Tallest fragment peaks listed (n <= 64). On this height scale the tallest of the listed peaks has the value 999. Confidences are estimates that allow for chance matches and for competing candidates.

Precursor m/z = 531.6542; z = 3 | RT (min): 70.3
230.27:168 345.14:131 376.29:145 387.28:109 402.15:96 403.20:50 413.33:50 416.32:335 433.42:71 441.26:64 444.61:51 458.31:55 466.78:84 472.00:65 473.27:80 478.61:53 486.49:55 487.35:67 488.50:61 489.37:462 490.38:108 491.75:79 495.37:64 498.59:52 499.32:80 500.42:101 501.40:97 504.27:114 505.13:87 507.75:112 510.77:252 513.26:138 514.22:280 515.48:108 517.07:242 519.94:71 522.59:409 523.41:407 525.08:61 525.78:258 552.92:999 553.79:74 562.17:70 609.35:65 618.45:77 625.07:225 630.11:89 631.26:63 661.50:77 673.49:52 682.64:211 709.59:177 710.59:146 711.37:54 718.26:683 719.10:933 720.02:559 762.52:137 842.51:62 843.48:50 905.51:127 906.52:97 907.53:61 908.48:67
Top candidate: [TMT6plex]-DK[TMT6plex]ETGDIK[TMT6plex] (confident)
Mods: a TMT 6/10/11-plex tag on the N-terminus, a TMT 6/10/11-plex tag on K2 and a TMT 6/10/11-plex tag on K8 | Elemental formula: C61[13C]12H124N13[15N]3O22 | Explained intensity: 29% | Bonds covered: 6 of 7 | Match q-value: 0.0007 | Source protein: Squalene monooxygenase (SQLE, Q14534) | Precursor neutral mass: 1591.941 Da | Residues whose order the peaks leave open: K2-E3
What each peak is:
230.27 168 none
345.14 131 b1
376.29 145 y1
387.28 109 none
402.15 96 none
403.20 50 none
413.33 50 none
416.32 335 b3++
433.42 71 none
441.26 64 none
444.61 51 none
458.31 55 none
466.78 84 b4++
472.00 65 none
473.27 80 none
478.61 53 none
486.49 55 none
487.35 67 none
488.50 61 none
489.37 462 y2
490.38 108 y2 iso1
491.75 79 none
495.37 64 b5++
498.59 52 none
499.32 80 none
500.42 101 none
501.40 97 none
504.27 114 none
505.13 87 none
507.75 112 none
510.77 252 none
513.26 138 none
514.22 280 none
515.48 108 none
517.07 242 none
519.94 71 none
522.59 409 none
523.41 407 none
525.08 61 none
525.78 258 parent-H2O+++
552.92 999 b6++
553.79 74 none
562.17 70 none
609.35 65 b7++
618.45 77 none
625.07 225 y7++
630.11 89 none
631.26 63 none
661.50 77 y4
673.49 52 none
682.64 211 none
709.59 177 none
710.59 146 none
711.37 54 none
718.26 683 none
719.10 933 none
720.02 559 none
762.52 137 y5
842.51 62 none
843.48 50 none
905.51 127 none
906.52 97 none
907.53 61 none
908.48 67 none

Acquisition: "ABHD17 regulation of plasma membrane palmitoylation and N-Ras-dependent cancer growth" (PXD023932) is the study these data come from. Organism of origin: Homo sapiens. Sample conditions: strain: OCI-AML3; material: cells. The proteins had been digested by trypsin. How were the ions fragmented? By CID. Fragment tolerance: 0.5 m/z.